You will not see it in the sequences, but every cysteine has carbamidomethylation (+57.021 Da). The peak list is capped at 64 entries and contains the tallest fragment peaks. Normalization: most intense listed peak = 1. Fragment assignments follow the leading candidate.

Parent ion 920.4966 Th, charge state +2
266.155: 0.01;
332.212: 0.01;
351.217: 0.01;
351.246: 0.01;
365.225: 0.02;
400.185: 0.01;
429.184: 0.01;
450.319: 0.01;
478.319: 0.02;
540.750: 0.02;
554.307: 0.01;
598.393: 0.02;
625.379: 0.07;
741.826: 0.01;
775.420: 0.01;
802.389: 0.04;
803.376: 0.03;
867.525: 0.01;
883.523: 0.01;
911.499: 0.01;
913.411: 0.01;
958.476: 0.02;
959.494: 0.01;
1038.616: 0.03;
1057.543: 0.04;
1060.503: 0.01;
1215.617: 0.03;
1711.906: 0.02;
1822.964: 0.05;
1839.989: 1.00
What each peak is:
ion	m/z
y6	802.389
y8 +GV	958.476
y9 +V	1057.543
y11 +GT	1215.617
y15	1711.906
b3 +KHV	365.225
b4 +L	478.319
b5 +F	625.379
b10	1038.616
a4	450.319
precursor-H2O 2+	911.499
precursor	1839.989
Best match: KHVLFGTVGVPEHTYR (fairly high)
Mods: none
Calculated monoisotopic mass: 1838.9792 Da
Mass error: -0.3 ppm
Protein match: Thy-1 membrane glycoprotein (THY1, P04216)
Location: 60-75
Taxon: Homo sapiens

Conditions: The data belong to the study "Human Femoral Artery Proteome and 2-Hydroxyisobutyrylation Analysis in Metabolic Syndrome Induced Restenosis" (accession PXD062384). Source organism: Homo sapiens. The protease used was trypsin. Recorded on timsTOF Pro. Fragment m/z values are singly charged equivalents where a charge could be assigned, and as recorded otherwise.